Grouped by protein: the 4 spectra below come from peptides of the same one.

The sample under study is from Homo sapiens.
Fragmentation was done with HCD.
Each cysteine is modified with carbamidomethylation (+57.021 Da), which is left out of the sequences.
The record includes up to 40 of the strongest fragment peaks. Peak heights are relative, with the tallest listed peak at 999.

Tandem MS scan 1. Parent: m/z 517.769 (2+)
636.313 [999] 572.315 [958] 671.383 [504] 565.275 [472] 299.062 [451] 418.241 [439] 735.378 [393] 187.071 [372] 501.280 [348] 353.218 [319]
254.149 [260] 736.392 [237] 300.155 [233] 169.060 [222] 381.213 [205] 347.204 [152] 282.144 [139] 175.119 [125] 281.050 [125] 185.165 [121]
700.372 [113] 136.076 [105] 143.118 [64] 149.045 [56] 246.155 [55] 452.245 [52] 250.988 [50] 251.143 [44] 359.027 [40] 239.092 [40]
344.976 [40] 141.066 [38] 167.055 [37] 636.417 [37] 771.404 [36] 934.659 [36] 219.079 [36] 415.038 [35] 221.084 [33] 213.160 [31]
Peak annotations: 175.119 [y1+], 246.155 [y2+], 347.204 [y3+], 418.241 [y4+], 565.275 [y5+], 636.313 [y6+], 735.378 [y7+], 187.071 [b2+], 300.155 [b3+], 501.280 [y5-CH4SO+], 572.315 [y6-CH4SO+], 671.383 [y7-CH4SO+], 169.060 [b2-H2O+], 282.144 [b3-H2O+], 381.213 [b4-H2O+], 452.245 [b5-H2O+], 185.165 [internal IV-CO], 213.160 [internal IV], 219.079 [internal AM[Oxidation]]
Leading candidate: EGIVAM[Oxidation]ATAR, probability 99%

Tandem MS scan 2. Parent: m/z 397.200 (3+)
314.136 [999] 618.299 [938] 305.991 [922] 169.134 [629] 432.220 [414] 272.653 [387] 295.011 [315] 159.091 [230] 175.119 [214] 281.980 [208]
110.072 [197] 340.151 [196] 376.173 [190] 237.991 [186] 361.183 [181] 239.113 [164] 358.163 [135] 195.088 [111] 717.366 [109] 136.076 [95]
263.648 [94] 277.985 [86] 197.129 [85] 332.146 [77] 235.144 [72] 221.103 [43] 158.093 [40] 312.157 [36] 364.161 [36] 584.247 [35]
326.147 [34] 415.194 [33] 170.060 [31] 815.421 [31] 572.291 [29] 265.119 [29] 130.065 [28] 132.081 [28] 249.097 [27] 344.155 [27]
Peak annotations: 175.119 [y1+], 361.183 [y3+], 432.220 [y4+], 618.299 [y5+], 717.366 [y6+], 239.113 [b2+], 376.173 [b3+], 572.291 [b5+], 158.093 [y1-NH3+], 344.155 [y3-NH3+], 415.194 [y4-NH3+], 221.103 [b2-H2O+], 358.163 [b3-H2O+], 110.072 [H immonium], 159.091 [W immonium]
Leading candidate: HTHPVWAGER, probability 99%

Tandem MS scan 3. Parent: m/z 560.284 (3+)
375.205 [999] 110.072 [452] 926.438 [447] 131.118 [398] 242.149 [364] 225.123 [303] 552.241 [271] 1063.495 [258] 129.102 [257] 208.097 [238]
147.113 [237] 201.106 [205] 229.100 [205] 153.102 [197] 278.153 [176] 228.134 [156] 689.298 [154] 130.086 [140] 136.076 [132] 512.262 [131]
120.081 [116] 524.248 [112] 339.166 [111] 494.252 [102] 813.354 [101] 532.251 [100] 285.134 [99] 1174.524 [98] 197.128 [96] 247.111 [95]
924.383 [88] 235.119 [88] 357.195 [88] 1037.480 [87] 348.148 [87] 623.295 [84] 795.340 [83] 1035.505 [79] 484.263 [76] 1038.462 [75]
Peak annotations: 147.113 [y1+], 278.153 [y2+], 375.205 [y3+], 512.262 [y4+], 926.438 [y8+], 1063.495 [y9+], 532.251 [y9++], 242.149 [b2+], 129.102 [y1-H2O+], 130.086 [y1-NH3+], 357.195 [y3-H2O+], 494.252 [y4-H2O+], 225.123 [b2-NH3+], 201.106 [internal PM-CO], 228.134 [internal IN], 229.100 [internal PM], 235.119 [internal HP], 285.134 [internal FH], 110.072 [H immonium], 120.081 [F immonium]
Leading candidate: LQINFHGDELHPMK, probability 99%

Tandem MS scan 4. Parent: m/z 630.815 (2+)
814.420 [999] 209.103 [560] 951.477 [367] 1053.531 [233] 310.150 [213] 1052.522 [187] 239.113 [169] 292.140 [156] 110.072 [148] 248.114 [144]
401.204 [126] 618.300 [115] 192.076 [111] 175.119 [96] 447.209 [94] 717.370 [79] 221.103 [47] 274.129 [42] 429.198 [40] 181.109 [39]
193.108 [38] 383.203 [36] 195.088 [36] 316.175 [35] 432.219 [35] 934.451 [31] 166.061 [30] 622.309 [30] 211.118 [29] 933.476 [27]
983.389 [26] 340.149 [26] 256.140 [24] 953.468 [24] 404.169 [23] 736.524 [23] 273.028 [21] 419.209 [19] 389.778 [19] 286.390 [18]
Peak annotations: 175.119 [y1+], 432.219 [y4+], 618.300 [y5+], 717.370 [y6+], 814.420 [y7+], 951.477 [y8+], 1052.522 [y9+], 209.103 [b2+], 310.150 [b3+], 447.209 [b4+], 933.476 [y8-H2O+], 934.451 [y8-NH3+], 292.140 [b3-H2O+], 429.198 [b4-H2O+], 181.109 [a2+], 211.118 [internal HT-CO], 221.103 [internal HT-H2O], 239.113 [internal HT], 110.072 [H immonium], 1053.531 [y9+ M+1]
Leading candidate: AHTHPVWAGER, probability 99%

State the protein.
Probable imidazolonepropionase (AMDHD1, Q96NU7).

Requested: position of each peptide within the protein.
AHTHPVWAGER (86-96), HTHPVWAGER (87-96), LQINFHGDELHPMK (255-268), EGIVAMATAR (290-299).

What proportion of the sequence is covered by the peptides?
35 of 426 residues; coverage 8%.